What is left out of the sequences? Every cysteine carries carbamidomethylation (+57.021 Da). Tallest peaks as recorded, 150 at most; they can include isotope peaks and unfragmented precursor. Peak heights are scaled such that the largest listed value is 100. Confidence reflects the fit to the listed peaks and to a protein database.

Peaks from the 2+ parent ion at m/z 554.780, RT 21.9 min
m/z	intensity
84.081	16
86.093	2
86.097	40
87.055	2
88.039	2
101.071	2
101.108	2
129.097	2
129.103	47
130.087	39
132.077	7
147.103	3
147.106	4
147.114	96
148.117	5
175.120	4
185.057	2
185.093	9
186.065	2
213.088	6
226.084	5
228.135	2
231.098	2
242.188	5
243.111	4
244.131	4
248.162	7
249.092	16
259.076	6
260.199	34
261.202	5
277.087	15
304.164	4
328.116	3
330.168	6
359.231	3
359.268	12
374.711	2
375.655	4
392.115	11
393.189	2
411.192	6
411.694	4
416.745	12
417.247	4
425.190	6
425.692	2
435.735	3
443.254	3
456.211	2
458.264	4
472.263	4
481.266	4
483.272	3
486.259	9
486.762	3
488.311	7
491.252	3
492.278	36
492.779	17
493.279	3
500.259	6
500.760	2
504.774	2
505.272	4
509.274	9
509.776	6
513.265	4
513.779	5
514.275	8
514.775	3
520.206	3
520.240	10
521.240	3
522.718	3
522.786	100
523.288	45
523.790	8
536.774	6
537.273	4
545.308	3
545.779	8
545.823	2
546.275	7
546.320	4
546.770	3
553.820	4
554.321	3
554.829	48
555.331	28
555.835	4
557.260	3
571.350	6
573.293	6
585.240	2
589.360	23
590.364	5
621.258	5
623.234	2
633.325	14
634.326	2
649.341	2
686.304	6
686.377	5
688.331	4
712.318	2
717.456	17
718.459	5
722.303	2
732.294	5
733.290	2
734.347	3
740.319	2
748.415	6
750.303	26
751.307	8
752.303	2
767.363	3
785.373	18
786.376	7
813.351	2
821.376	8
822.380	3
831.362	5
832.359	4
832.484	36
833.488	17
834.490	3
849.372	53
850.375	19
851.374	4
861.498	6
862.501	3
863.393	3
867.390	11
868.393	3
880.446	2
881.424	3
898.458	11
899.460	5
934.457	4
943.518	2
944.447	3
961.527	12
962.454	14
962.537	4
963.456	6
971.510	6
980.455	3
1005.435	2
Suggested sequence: M[Oxidation]EDKTEVIK
Posterior probability: 99%
Modified residues: oxidation on M1; Formula: C46H81N11O18S; Calculated mass: 1107.5482 Da; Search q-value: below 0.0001
Fragment ions: 84.081 (imm. K-NH3), 86.097 (imm. L/I), 88.039 (imm. D), 101.108 (imm. K), 129.103 (y1-H2O), 130.087 (y1-NH3), 147.114 (y1), 148.117 (y1 13C), 213.088 (b2-CH4SO), 231.098 (internal TE), 242.188 (y2-H2O), 244.131 (internal DK), 249.092 (a2), 259.076 (b2-H2O), 260.199 (y2), 261.202 (y2 13C), 277.087 (b2), 328.116 (b3-CH4SO), 330.168 (internal TEV), 359.231 (y6²⁺), 359.268 (y3), 375.655 (b6²⁺), 392.115 (b3), 416.745 (y7²⁺), 417.247 (y7²⁺ 13C), 425.190 (b7²⁺), 425.692 (b7²⁺ 13C), 443.254 (internal TEVI), 456.211 (b4-CH4SO), 458.264 (internal KTEV), 472.263 (y8-H2O²⁺), 481.266 (y8²⁺), 488.311 (y4), 520.206 (b4), 522.786 (parent-CH4SO²⁺), 523.288 (parent-CH4SO²⁺ 13C), 523.790 (parent-CH4SO²⁺ 13C2), 545.779 (parent-H2O²⁺), 557.260 (b5-CH4SO), 571.350 (y5-H2O), 589.360 (y5), 590.364 (y5 13C), 621.258 (b5), 686.304 (b6-CH4SO), 717.456 (y6), 718.459 (y6 13C), 722.303 (a6), 732.294 (b6-H2O), 750.303 (b6), 751.307 (b6 13C), 752.303 (b6 13C2), 785.373 (b7-CH4SO), 786.376 (b7-CH4SO 13C), 821.376 (a7), 822.380 (a7 13C), 831.362 (b7-H2O), 832.359 (b7-H2O 13C), 832.484 (y7), 833.488 (y7 13C), 834.490 (y7 13C2), 849.372 (b7), 850.375 (b7 13C), 851.374 (b7 13C2), 898.458 (b8-CH4SO), 899.460 (b8-CH4SO 13C), 934.457 (a8), 943.518 (y8-H2O), 944.447 (b8-H2O), 961.527 (y8), 962.454 (b8), 962.537 (y8 13C), 963.456 (b8 13C)

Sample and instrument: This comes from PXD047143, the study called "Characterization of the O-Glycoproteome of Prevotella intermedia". The origin of the sample is Prevotella intermedia ATCC 25611 = DSM 20706. Conditions of this sample: strain: ATCC 25611. Protease used: trypsin. Run on Orbitrap Fusion Lumos.